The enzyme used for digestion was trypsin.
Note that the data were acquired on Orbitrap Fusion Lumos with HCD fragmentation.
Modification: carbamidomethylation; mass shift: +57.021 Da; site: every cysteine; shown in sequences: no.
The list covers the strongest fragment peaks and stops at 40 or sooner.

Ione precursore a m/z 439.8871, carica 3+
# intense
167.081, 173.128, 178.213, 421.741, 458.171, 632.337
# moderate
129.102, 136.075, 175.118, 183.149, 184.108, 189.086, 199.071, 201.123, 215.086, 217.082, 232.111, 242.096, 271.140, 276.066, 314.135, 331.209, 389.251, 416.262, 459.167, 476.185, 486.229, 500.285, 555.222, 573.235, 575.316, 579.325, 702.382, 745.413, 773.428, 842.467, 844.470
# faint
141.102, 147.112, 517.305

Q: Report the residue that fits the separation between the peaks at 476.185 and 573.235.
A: The peaks are 97.050 apart, matching proline (P) with residue mass 97.053.

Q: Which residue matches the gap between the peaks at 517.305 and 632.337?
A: The spacing comes out at 115.032. That corresponds to aspartate (D), residue mass 115.027.

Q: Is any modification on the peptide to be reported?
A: Yes, this peptide has a diglycine remnant of ubiquitin on K9.

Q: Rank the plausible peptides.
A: QMSEPLDQK(gg)K, 98%

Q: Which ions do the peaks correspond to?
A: 129.102 y1-H2O+, 147.112 y1+, 189.086 int SE-CO, 199.071 int SE-H2O, 217.082 int SE, 232.111 a2+, 242.096 b2-H2O+, 314.135 int SEP, 389.251 y2+, 421.741 y6++, 458.171 b4-H2O+, 476.185 b4+, 486.229 int DQK(gg), 500.285 y3-NH3+, 517.305 y3+, 555.222 b5-H2O+, 573.235 b5+, 632.337 y4+, 745.413 y5+, 842.467 y6+

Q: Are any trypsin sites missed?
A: There are none.

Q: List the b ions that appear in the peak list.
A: b4 and b5.